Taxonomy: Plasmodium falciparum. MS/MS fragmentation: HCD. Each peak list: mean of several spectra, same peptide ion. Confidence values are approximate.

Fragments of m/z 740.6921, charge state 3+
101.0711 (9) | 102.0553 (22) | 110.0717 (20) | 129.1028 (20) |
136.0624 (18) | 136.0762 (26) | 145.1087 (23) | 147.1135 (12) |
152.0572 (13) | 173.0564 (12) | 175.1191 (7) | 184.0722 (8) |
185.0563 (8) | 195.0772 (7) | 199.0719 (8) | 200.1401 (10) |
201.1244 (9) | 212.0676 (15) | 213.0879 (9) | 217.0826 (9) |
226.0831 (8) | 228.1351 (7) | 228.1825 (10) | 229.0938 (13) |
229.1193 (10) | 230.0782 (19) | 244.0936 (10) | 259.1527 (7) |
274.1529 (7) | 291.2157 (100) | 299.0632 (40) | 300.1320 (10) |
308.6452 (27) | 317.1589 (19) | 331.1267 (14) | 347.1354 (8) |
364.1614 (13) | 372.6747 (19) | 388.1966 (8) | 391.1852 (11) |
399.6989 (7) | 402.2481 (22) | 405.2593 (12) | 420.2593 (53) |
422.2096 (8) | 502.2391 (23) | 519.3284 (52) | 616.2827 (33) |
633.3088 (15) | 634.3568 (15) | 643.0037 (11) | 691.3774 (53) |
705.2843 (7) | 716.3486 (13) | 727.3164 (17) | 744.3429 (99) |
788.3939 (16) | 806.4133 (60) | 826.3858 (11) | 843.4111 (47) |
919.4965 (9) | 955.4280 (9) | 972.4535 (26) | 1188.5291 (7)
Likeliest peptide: (itraq4)-ENNNQVETDNLNGDVEK(itraq4) [near certain, 99%]
Modified residues: an iTRAQ 4-plex tag on the N-terminus and an iTRAQ 4-plex tag on K17
Molecular formula: C84[13C]6H146N26[15N]2O37
Theoretical neutral mass: 2219.0546 Da
Intensity explained: 62%
Cleavages seen: 13 of 16
Order taken from the database: T8-D9, N10-N12
Peak labels: [(291.2157, "y1"), (420.2593, "y2"), (519.3284, "y3"), (634.3568, "y4"), (691.3774, "y5"), (274.1529, "b1"), (388.1966, "b2"), (502.2391, "b3"), (616.2827, "b4"), (744.3429, "b5"), (843.4111, "b6"), (972.4535, "b7"), (1188.5291, "b9"), (402.2481, "y2-18"), (788.3939, "y6-17"), (727.3164, "b5-17"), (826.3858, "b6-17"), (955.4280, "b7-17"), (716.3486, "a5"), (173.0564, "internal GD"), (199.0719, "internal TD-18"), (200.1401, "internal QV-28"), (201.1244, "internal VE-28"), (217.0826, "internal TD"), (228.1351, "internal QV"), (229.0938, "internal NN"), (229.1193, "internal VE"), (230.0782, "internal DN"), (331.1267, "internal TDN"), (101.0711, "Q immonium"), (102.0553, "E immonium"), (145.1087, "intact tag")]